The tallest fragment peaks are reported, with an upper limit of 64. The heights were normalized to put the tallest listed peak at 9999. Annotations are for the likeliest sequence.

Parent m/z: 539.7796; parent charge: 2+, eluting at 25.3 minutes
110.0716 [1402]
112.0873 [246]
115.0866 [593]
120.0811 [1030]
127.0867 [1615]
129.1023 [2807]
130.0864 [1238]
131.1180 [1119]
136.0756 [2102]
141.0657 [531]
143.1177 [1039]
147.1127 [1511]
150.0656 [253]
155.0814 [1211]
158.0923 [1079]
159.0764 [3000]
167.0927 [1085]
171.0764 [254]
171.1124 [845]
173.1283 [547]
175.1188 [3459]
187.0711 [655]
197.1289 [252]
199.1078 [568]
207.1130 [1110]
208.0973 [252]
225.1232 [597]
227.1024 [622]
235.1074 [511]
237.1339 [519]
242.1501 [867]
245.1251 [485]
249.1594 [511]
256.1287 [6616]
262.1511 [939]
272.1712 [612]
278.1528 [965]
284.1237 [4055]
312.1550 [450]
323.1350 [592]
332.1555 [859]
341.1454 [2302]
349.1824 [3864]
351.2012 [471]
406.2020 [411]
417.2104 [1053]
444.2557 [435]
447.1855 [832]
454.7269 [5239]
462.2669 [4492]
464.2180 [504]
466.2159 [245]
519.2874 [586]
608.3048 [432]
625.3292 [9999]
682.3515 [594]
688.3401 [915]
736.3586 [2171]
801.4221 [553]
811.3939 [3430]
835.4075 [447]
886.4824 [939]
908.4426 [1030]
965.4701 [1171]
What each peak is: y1 +R at 175.1188, y2 +S at 262.1511, y3 +S at 349.1824, y4 +I at 462.2669, y5 +Y at 625.3292, y6 +E[Carbamidomethyl] at 811.3939, y6^2 at 406.2020, y7 +P at 908.4426, y7^2 at 454.7269, y8 +G at 965.4701, b2 +LG at 171.1124, y1-NH3 at 158.0923, y2-NH3 at 245.1251, y3-NH3 at 332.1555, y4-H2O at 444.2557, y5-NH3 at 608.3048, a2 at 143.1177, int. GP-CO at 127.0867, int. GP at 155.0814, int. PE[Carbamidomethyl]-CO at 256.1287, int. PE[Carbamidomethyl] at 284.1237, int. GPE[Carbamidomethyl]-H2O at 323.1350, int. GPE[Carbamidomethyl] at 341.1454, int. PE[Carbamidomethyl]Y at 447.1855, immonium R-NH3 at 112.0873, immonium Y at 136.0756
Top candidate: LGPE[Carbamidomethyl]YISSR 0.75 or none of these 0.25

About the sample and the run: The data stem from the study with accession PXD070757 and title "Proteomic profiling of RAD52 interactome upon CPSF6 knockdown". Taxonomy: Homo sapiens. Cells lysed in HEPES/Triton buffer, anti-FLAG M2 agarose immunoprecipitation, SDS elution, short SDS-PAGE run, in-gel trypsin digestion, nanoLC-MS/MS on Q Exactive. Conditions of this sample: strain: HEK293T; material: cells; treatment: RAD52-FLAG bait; extract: anti-FLAG immunoprecipitation. The digesting enzyme was trypsin. Instrument: Q Exactive (fragmentation by HCD).